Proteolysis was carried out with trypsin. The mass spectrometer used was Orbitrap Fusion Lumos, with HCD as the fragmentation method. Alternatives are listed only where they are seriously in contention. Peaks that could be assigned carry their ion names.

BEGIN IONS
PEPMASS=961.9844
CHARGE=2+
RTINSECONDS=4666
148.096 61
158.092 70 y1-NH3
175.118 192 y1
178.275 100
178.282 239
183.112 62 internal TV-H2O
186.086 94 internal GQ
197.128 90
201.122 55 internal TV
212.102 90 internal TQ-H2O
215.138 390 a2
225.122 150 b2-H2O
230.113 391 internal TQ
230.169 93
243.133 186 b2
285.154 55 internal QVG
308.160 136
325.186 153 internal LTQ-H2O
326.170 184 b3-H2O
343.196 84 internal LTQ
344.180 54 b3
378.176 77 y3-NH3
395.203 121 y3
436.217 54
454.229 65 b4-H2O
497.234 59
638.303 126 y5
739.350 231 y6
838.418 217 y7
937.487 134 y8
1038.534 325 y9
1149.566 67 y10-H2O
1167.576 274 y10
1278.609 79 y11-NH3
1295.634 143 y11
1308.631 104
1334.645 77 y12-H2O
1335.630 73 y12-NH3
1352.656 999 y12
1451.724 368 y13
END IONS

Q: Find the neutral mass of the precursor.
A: 1921.954 Da = 2 × (m/z − 1.00728).

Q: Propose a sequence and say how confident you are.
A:
#1 ELTQVGQETVVTGWGYR | 99%

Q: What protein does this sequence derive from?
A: Vitamin K-dependent protein C (PROC, Q28278, Canis lupus), residues 328 to 344.

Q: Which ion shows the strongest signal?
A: m/z 1352.656 is identified as y12, representing the last 12 residues (GQETVVTGWGYR), charge 1+.

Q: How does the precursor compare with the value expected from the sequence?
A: The calculated m/z comes out at 961.9840, for an error of +0.4 ppm.

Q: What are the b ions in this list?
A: b2 and b3.